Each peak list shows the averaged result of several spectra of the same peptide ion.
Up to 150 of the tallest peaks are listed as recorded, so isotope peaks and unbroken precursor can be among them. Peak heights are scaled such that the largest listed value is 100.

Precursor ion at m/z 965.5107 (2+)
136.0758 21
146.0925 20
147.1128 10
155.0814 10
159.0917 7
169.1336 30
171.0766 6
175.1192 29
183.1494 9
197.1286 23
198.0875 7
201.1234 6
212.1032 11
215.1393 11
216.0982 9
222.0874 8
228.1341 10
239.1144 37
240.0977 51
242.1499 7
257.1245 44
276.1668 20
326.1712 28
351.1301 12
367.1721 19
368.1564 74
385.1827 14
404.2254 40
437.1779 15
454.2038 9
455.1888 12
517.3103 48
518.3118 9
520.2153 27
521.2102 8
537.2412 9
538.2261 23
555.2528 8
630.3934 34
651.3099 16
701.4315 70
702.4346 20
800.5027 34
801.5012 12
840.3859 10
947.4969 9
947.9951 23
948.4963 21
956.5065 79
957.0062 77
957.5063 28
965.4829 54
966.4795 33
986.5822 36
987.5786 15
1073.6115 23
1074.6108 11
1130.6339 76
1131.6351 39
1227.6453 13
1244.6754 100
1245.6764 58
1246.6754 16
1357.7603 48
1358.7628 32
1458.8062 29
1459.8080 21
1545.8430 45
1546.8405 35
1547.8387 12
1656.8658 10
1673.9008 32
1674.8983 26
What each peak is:
175.12 y1
276.17 y2
404.23 y3
517.31 y4
630.39 y5
701.43 y6
800.50 y7
986.58 y8
1073.61 y9
1130.63 y10
1244.68 y11
1357.76 y12
1458.81 y13
1545.84 y14
1673.90 y15
257.12 b2
385.18 b3
1227.65 y11-NH3
1656.87 y15-NH3
239.11 b2-H2O
240.10 b2-NH3
367.17 b3-H2O
368.16 b3-NH3
454.20 b4-H2O
455.19 b4-NH3
555.25 b5-H2O
840.39 b8-NH3
956.51 precursor-H2O^2
197.13 int. TL-H2O
198.09 int. QS-H2O
215.14 int. TL
216.10 int. QS
228.13 int. LN
242.15 int. LQ
159.09 imm(W)
518.31 y4 isotope
702.43 y6 isotope
801.50 y7 isotope
957.01 precursor-H2O^2 isotope
957.51 precursor-H2O^2 2nd isotope
987.58 y8 isotope
1074.61 y9 isotope
1131.64 y10 isotope
1245.68 y11 isotope
1246.68 y11 2nd isotope
1358.76 y12 isotope
1459.81 y13 isotope
1546.84 y14 isotope
1547.84 y14 2nd isotope
1674.90 y15 isotope
Call: QQQSTLNGSWVALLQTR 0.99
Molecular formula: C83H136N26O27
Theoretical neutral mass: 1929.0068 Da
Explained intensity: 79%
Bonds covered: 15 of 16
Source protein: Methyl-accepting chemotaxis protein I (tsr, P02942)
Protein positions: 48-64
Protein's organism: Escherichia coli

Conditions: The sample originates from Escherichia coli. MS/MS fragmentation: HCD.